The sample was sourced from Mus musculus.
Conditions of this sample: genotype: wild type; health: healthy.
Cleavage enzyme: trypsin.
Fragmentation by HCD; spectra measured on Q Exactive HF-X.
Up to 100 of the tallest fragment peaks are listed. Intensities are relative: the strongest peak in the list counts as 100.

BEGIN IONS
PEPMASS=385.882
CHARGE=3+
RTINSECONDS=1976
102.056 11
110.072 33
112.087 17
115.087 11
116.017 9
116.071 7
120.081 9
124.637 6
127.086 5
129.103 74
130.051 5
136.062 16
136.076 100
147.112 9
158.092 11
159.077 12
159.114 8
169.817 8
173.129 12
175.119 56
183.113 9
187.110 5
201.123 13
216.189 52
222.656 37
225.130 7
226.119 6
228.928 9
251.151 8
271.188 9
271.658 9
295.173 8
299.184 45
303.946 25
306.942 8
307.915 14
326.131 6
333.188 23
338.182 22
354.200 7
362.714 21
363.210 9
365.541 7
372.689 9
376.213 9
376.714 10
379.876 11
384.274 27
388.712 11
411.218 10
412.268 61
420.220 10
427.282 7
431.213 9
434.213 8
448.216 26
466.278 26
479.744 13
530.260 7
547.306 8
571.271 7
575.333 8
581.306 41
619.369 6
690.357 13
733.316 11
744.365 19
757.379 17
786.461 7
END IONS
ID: RAAIYDKYR
ID confidence: 0.99
Monoisotopic mass: 1154.6196 Da
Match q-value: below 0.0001
Source protein: Large ribosomal subunit protein bL28m (Mrpl28, Q9D1B9)
Position in protein: 184-192
Organism: Mus musculus
Measured neutral mass: 1154.624 Da
Fragment matches:
112.087 → R-NH3 immonium
136.076 → Y immonium
158.092 → y(1)-NH3
175.119 → y(1)
225.130 → y(3)-NH3++
271.188 → a(3)
299.184 → b(3)
338.182 → y(2)
372.689 → y(5)++
379.876 → precursor-H2O+++
384.274 → a(4)
412.268 → b(4)
420.220 → y(6)-H2O++
466.278 → y(3)
575.333 → b(5)
581.306 → y(4)
690.357 → b(6)
744.365 → y(5)